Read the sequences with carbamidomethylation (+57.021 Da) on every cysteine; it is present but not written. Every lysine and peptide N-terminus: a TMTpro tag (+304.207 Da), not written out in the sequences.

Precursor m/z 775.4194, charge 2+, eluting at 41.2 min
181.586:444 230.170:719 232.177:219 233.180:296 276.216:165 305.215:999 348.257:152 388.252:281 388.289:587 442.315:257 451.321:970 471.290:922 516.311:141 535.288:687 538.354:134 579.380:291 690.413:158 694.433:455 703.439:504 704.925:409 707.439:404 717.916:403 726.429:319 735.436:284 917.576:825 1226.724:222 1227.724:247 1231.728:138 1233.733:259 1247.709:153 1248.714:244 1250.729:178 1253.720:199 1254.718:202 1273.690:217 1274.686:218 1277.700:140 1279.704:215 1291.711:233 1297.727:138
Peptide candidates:
  M[Oxidation]T[Phospho]PIQQK: near certain, 99%
Modified residues: oxidation on M1 and phosphorylation on T2
Molecular formula: C52[13C]14H115N12[15N]4O21PS
Calculated monoisotopic mass: 1548.8232 Da
Share of listed intensity explained: 33%
Bond coverage: 4 of 6
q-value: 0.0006
Organism: Plasmodium falciparum
Stretches of unproven order: M1-T2, P3-I4
Fragment ions:
181.586 444 unknown
230.170 719 unknown
232.177 219 unknown
233.180 296 unknown
276.216 165 unknown
305.215 999 tag ion
348.257 152 unknown
388.252 281 unknown
388.289 587 unknown
442.315 257 unknown
451.321 970 y1
471.290 922 unknown
516.311 141 unknown
535.288 687 b2-H3PO4
538.354 134 unknown
579.380 291 y2
690.413 158 y3-NH3
694.433 455 unknown
703.439 504 unknown
704.925 409 unknown
707.439 404 y3
717.916 403 unknown
726.429 319 p-H3PO4²⁺
735.436 284 unknown
917.576 825 y5
1226.724 222 unknown
1227.724 247 unknown
1231.728 138 unknown
1233.733 259 unknown
1247.709 153 unknown
1248.714 244 unknown
1250.729 178 unknown
1253.720 199 unknown
1254.718 202 unknown
1273.690 217 unknown
1274.686 218 unknown
1277.700 140 unknown
1279.704 215 unknown
1291.711 233 unknown
1297.727 138 unknown

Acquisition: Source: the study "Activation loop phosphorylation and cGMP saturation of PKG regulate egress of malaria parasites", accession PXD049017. This sample is of Plasmodium falciparum 3D7 origin. Experimental condition: strain: 3D7; material: schizonts; treatment: compound 2 for 2 h then washout for 15 min; extract: phosphopeptides (SMOAC TiO2 and Fe-NTA), high pH reversed-phase fraction; tmt mix: PKG-GFP control, pkg T695A and pkg T695E lines (rapamycin treated), 3 biological x 2 technical replicates; fraction: 4. Protease used: trypsin. Spectra were acquired by HCD fragmentation; the instrument was Orbitrap Eclipse.